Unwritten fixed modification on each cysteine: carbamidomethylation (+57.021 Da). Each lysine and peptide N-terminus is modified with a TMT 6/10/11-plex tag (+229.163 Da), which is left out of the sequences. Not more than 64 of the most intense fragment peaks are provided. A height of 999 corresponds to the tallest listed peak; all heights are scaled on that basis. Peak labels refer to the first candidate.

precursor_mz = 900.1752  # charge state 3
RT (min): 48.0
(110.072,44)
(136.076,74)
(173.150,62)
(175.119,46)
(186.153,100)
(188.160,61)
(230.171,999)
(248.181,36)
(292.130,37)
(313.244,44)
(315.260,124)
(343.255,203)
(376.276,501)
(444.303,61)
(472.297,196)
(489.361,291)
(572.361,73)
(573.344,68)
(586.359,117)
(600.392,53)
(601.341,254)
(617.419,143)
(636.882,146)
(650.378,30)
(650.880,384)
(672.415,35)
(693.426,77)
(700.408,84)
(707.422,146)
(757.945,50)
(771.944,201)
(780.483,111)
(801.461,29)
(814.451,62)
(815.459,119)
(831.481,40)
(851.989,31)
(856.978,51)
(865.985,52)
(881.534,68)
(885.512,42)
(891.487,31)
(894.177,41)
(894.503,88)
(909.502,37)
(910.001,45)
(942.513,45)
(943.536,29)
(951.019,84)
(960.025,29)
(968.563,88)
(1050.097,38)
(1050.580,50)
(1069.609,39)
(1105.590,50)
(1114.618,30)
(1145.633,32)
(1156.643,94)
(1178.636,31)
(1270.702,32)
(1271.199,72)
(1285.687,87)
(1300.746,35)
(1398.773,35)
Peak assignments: 376.276: y1+ +K | 489.361: y2+ +L | 617.419: y3+ +Q | 780.483: y4+ +Y | 881.534: y5+ +T | 968.563: y6+ +S | 1069.609: y7+ +T | 1156.643: y8+ +S | 1285.687: y9+ +E | 1398.773: y10+ +I | 1178.636: y16++ | 343.255: b1+ +L | 472.297: b2+ +E | 601.341: b3+ +E | 700.408: b4+ +V | 814.451: b5+ +N | 586.359: b6++ +K | 1300.746: b7+ +E | 650.880: b7++ | 707.422: b8++ +I | 771.944: b9++ +E | 815.459: b10++ +S | 865.985: b11++ +T | 909.502: b12++ +S | 960.025: b13++ +T | 1105.590: b15++ +YQ | 600.392: y3-NH3+ | 856.978: b11-H2O++ | 951.019: b13-H2O++ | 315.260: a1+ | 444.303: a2+ | 573.344: a3+ | 672.415: a4+ | 894.177: prec-H2O+++ | 894.503: prec-NH3+++ | 292.130: YQ internal | 136.076: Imm-Y | 230.171: cleaved tag | 910.001: b12++ 13C
Sequence: LEEVNKEIESTSTYQLK
Confidence: secure, 99%
Molecular formula: C111[13C]12H203N24[15N]3O39
Precursor error: -0.3 ppm
Share of listed intensity explained: 80%
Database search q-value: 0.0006
Residues the ladder does not order: none

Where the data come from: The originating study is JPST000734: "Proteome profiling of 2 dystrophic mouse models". Organism: Mus musculus. Sample conditions: strain: C57BL/6 background; material: tibialis anterior muscle; health: mixed: healthy and Duchenne muscular dystrophy models; multiplexed genotypes: wild type, mdx, mdx52 (3 mice each); fraction: IEF fraction 48. Enzyme used for proteolysis: trypsin. Tandem mass spectra were obtained on Q Exactive by means of HCD fragmentation.